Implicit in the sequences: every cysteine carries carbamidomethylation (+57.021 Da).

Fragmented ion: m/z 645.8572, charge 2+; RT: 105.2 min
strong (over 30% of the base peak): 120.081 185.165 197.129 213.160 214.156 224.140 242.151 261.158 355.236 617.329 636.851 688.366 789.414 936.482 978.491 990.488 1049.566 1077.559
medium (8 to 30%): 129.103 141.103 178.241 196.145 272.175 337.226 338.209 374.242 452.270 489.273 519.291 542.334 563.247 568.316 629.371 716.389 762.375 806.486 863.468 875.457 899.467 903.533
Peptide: QLLFTAGADLNK - 0.99
Chemical formula: C58H95N15O18
Precursor mass error: +1.5 ppm
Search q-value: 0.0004
Protein match: Fructose-bisphosphate aldolase 1 (aldo-1, P54216)
Location: 61-72
Protein's organism: Caenorhabditis elegans
Precursor neutral mass: 1289.700 Da
Annotation: y2 261.158 | y3 374.242 | y4 489.273 | y6 617.329 | y7 688.366 | y8 789.414 | y9 936.482 | y10 1049.566 | b2 242.151 | b3 355.236 | y1-18 129.103 | b2-18 224.140 | b3-18 337.226 | b3-17 338.209 | b9-18 899.467 | a2 214.156 | prec-18^2+ 636.851 | Imm-F 120.081

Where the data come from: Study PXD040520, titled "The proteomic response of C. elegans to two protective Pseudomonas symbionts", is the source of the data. Organism: Caenorhabditis elegans. Sample conditions: material: whole body; genotype: wild type; treatment: Escherichia coli OP50 (control); time: 12 h post L4 (young adult); medium: peptone-free medium plates. Protein cleavage by trypsin. Fragmentation by HCD; spectra measured on Orbitrap Fusion Lumos.